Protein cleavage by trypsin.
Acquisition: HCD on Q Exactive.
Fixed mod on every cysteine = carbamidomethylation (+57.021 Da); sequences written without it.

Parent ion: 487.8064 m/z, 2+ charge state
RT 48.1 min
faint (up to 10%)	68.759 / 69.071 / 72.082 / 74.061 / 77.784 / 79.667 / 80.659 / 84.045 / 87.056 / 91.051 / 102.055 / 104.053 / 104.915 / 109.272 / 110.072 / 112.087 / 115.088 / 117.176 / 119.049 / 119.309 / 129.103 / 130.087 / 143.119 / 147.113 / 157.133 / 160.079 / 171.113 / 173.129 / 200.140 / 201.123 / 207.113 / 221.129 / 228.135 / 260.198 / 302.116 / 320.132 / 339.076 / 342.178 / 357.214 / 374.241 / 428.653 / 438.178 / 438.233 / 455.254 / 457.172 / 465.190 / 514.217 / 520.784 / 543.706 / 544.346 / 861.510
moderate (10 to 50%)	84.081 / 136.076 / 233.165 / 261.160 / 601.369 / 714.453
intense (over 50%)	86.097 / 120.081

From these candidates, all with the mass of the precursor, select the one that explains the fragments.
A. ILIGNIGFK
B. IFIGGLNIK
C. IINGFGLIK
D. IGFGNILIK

Best fit: B
b and y ions with a match: 2 for A, 8 for B, 3 for C and 4 for D.

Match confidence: 0.99
Matched peaks:
ion	m/z
K-NH3 immonium	84.08
L/I immonium	86.10
N immonium	87.06
F immonium	120.08
y1-H2O	129.10
y1-NH3	130.09
internal IG-CO	143.12
y1	147.11
internal IG	171.11
internal LN-CO	200.14
internal LN	228.14
a2	233.17
y2	260.20
b2	261.16
internal GGLN	342.18
y3-NH3	357.21
b3	374.24
y5	544.35
b6	601.37
y7	714.45
y8	861.51